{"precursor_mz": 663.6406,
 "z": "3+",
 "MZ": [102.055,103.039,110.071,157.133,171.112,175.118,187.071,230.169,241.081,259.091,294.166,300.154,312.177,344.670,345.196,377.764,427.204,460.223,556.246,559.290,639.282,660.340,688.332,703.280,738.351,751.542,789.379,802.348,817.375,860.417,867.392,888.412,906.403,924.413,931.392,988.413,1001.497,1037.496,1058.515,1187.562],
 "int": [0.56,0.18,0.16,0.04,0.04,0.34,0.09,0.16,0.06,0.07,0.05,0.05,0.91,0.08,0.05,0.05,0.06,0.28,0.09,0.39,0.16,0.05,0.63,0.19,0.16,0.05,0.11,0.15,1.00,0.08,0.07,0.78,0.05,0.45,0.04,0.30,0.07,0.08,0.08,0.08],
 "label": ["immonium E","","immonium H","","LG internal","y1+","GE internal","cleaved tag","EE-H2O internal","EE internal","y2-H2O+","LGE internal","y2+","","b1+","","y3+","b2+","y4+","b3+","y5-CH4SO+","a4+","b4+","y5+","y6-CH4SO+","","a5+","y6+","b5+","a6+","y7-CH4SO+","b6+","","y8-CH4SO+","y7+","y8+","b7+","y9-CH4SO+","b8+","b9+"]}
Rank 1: (tmt)-DDVEEALGEVM(ox)EDHR (confidence 99%)
PTMs: a TMT 6/10/11-plex tag on the N-terminus and oxidation on M11; Elemental formula: C78[13C]4H130N21[15N]O33S; Monoisotopic mass: 1987.8996 Da; Backbone bonds with an ion: 14 of 14; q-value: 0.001; Source protein: Uncharacterized protein (NEMVEDRAFT_v1g245153, A7SGM0); Location: 25-39; Precursor neutral mass: 1987.900 Da; Specificity: one end was not made by the enzyme

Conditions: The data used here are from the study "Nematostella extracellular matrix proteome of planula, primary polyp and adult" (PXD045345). Species sampled: Nematostella vectensis. Recorded for this sample: material: decellularized mesoglea (extracellular matrix). Protease: trypsin. Instrument for these spectra: Q Exactive.